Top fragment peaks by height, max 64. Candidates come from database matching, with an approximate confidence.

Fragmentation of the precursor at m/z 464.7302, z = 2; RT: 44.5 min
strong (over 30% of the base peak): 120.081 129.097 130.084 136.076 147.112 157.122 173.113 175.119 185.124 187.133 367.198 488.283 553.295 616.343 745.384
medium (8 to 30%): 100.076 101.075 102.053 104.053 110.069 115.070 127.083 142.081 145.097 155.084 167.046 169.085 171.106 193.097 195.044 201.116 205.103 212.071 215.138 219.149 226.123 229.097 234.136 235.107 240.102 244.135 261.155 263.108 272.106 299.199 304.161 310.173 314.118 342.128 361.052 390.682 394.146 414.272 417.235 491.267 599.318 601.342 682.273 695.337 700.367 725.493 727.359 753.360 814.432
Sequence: NNFSVGYK
Confidence in the match: 0.98
Modifications: none
Molecular formula: C42H61N11O13
Monoisotopic mass: 927.4450 Da
Mass error: +0.9 ppm
Intensity explained: 26%
Backbone bonds with an ion: 5 of 7
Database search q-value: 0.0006
Organism: Gallus gallus
Neutral mass: 927.446 Da
Labelled peaks: 120.081 = immonium F, 130.084 = y1-NH3, 136.076 = immonium Y, 147.112 = y1, 229.097 = b2, 310.173 = y2, 367.198 = y3, 553.295 = y5, 700.367 = y6

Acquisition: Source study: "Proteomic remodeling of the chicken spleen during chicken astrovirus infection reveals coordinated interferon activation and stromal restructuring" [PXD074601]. The biological material was derived from Gallus gallus. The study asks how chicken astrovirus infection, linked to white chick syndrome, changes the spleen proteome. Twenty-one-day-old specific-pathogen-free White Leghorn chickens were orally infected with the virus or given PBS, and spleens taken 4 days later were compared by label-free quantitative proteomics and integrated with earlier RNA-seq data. Conditions of this sample: strain: specific-pathogen-free White Leghorn; material: spleen; time: 4 days post-infection. Proteolysis was carried out with trypsin. The mass spectrometer used for acquisition was Q Exactive.